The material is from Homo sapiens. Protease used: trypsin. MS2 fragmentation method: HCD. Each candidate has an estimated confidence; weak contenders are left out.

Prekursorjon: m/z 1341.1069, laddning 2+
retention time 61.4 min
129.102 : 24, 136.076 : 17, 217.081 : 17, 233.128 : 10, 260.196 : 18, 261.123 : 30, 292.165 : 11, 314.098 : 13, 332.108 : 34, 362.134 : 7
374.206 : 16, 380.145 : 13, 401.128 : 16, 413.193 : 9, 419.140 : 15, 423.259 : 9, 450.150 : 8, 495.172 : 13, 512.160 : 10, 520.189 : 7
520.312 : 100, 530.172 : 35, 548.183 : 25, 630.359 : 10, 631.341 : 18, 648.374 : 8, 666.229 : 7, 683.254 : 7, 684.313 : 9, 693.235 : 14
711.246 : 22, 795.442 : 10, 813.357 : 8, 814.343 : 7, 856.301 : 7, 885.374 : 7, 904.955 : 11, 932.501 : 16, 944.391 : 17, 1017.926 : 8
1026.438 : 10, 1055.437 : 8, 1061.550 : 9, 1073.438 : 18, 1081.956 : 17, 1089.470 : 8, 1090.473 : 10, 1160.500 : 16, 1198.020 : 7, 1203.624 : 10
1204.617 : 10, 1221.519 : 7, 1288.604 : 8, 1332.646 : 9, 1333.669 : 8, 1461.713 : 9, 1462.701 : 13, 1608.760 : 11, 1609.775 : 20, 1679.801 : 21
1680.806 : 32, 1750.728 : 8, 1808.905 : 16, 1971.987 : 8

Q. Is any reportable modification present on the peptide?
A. The answer is no.

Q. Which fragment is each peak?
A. 260.20 [y2+ +IK]; 423.26 [y3+ +Y]; 520.31 [y4+ +P]; 648.37 [y5+ +Q]; 795.44 [y6+ +F]; 932.50 [y7+ +H]; 1061.55 [y8+ +E]; 1203.62 [y10+ +AA]; 1332.65 [y11+ +E]; 1461.71 [y12+ +E]; 1608.76 [y13+ +F]; 1679.80 [y14+ +A]; 217.08 [b2+ +SE]; 332.11 [b3+ +D]; 419.14 [b4+ +S]; 548.18 [b5+ +E]; 711.25 [b6+ +Y]; 1073.44 [b9+ +YKA]; 129.10 [y1-H2O+]; 631.34 [y5-NH3+]; 314.10 [b3-H2O+]; 401.13 [b4-H2O+]; 530.17 [b5-H2O+]; 693.24 [b6-H2O+]; 856.30 [b7-H2O+]; 1055.44 [b9-H2O+]; 520.19 [a5+]; 683.25 [a6+]; 233.13 [int PY-CO]; 261.12 [int PY]; 292.17 [int YK]; 362.13 [int SEY-H2O]; 374.21 [int PYI]; 380.15 [int SEY]; 413.19 [int HFQ]; 495.17 [int DSEY]; 136.08 [Y immonium]; 1609.78 [y13+ isotope]; 1680.81 [y14+ isotope]

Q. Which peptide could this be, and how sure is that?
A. SEDSEYYKAFEEAAEHFQPYIK
Estimated confidence: very high, 99%

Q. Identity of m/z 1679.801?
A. The ion observed at m/z 1679.801 is y14+. It represents the last 14 residues (AFEEAAEHFQPYIK), charge 1+.

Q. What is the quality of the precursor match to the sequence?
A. The expected m/z is 1341.1057, making the error +0.9 ppm.